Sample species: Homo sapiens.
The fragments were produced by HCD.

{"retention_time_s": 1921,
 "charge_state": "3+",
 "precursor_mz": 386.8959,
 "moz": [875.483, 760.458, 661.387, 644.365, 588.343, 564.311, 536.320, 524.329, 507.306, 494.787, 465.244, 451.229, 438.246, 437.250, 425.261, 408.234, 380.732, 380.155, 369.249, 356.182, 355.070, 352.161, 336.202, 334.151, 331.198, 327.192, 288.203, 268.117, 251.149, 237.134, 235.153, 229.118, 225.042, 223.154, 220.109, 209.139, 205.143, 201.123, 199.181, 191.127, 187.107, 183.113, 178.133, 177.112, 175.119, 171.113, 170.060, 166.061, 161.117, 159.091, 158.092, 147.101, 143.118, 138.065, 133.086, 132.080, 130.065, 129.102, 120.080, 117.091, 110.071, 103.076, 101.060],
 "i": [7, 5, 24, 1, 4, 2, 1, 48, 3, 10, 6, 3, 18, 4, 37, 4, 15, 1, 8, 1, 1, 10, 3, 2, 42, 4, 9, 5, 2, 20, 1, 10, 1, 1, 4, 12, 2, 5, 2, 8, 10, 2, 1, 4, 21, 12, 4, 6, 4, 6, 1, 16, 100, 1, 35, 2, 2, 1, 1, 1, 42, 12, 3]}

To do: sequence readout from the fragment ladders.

Given a precursor m/z of 386.8959 and a charge of 3+, the neutral mass equals 1157.666 Da.

y ladder, starting at 19.018 for water plus a proton, read from the C-terminus:
y1 175.119: +156.101 = R
y2 288.203: +113.084 = L/I
y3 425.261: +137.058 = H
y4 524.329: +99.068 = V
y5 661.387: +137.058 = H
y6 760.458: +99.071 = V
y7 875.483: +115.025 = D
The whole peptide (MH+) lies 283.19 above the last y ion, matching a gap (residues unknown)

Putting the steps together: <gap 283.19>DVHVHLR. This is not a full sequence. Mass does not tell L from I, so L stands for either.

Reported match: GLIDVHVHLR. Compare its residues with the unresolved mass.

GLI accounts for the 283.19 gap (calc. 283.190).
Total: 1157.667 Da calculated, 1157.666 Da from the precursor.

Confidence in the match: almost certain, 99%
Fragment annotation: a2 at 143.118, y4 at 524.329, y5(2+) at 331.198, immonium H at 110.071, y3 at 425.261, y5 at 661.387, y1 at 175.119, int VH at 237.134, y7(2+) at 438.246, y6(2+) at 380.732, int VH-CO at 209.139, b2 at 171.113, y8(2+) at 494.787, int DVH at 352.161, int ID at 229.118, y2 at 288.203, y7 at 875.483, int IDVH at 465.244, y6 at 760.458, int ID-CO at 201.123, y3-NH3 at 408.234, int VHV at 336.202, y4-NH3 at 507.306, int DVHV at 451.229, int HL at 251.149, y1-NH3 at 158.092, int HL-CO at 223.154, y5-NH3 at 644.365